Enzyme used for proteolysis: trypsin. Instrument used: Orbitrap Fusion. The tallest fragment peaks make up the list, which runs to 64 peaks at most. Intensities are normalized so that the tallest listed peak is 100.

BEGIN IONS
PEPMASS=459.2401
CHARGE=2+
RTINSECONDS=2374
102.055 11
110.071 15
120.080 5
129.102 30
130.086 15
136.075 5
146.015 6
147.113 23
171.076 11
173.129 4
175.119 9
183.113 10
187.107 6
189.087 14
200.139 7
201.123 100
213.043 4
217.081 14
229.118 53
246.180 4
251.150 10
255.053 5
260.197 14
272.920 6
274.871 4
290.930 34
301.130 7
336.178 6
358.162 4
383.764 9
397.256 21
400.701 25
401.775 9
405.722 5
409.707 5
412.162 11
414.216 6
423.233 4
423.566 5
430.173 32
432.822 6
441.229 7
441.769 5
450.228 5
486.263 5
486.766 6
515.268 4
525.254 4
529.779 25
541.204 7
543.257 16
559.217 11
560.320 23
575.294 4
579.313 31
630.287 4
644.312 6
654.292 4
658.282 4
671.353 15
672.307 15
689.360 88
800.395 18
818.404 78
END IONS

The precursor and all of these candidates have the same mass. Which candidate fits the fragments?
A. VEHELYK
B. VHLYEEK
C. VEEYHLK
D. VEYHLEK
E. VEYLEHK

The answer is C. Matching the b and y ions to the spectrum gives 5 for A, 3 for B, 10 for C, 5 for D and 5 for E.

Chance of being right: 0.99
Ion assignments:
y1: 147.113
y2: 260.197
y3: 397.256
y4: 560.320
y5: 689.360
y6: 818.404
y6^2+: 409.707
b2: 229.118
b3: 358.162
b5: 658.282
y1-H2O: 129.102
y1-NH3: 130.086
y5-H2O: 671.353
y5-H2O^2+: 336.178
y6-H2O: 800.395
y6-H2O^2+: 400.701
a2: 201.123
a5: 630.287
int(HL): 251.150
int(YH): 301.130
int(EYH-H2O): 412.162
int(YHL): 414.216
int(EYH): 430.173
int(EYHL): 543.257
int(EEYH): 559.217
immonium E: 102.055
immonium H: 110.071
immonium Y: 136.075